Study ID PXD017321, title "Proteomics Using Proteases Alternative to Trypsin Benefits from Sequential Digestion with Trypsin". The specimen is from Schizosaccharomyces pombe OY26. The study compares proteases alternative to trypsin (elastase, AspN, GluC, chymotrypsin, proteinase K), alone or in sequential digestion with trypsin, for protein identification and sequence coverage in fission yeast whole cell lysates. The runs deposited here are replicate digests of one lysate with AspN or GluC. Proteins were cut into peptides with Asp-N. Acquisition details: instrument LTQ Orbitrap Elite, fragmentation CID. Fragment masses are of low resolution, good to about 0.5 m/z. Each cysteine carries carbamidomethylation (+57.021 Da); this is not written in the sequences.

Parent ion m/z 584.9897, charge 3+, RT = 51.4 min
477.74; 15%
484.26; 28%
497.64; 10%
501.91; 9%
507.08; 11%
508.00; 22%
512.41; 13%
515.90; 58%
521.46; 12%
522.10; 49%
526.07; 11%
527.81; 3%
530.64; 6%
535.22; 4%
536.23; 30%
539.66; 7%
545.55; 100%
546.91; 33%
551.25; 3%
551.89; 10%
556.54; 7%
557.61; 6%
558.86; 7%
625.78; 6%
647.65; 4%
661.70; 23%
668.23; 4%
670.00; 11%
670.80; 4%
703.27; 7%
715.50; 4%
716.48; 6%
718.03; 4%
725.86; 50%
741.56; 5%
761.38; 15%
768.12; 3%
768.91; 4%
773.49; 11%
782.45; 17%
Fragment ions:
  484.26 b12+++
  545.55 b14+++
  546.91 y14+++
  661.70 y12++ or b11++
  715.50 b6
  725.86 b12++
  741.56 y13++
Best match: DRCGLLLERHAKIAT - 0.90
Molecular formula: C74H129N25O22S
Calculated mass: 1751.9465 Da
Explained intensity: 38%
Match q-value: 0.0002
Measured neutral mass: 1751.947 Da
Order taken from the database: C3-L6, L7-K12, I13-A14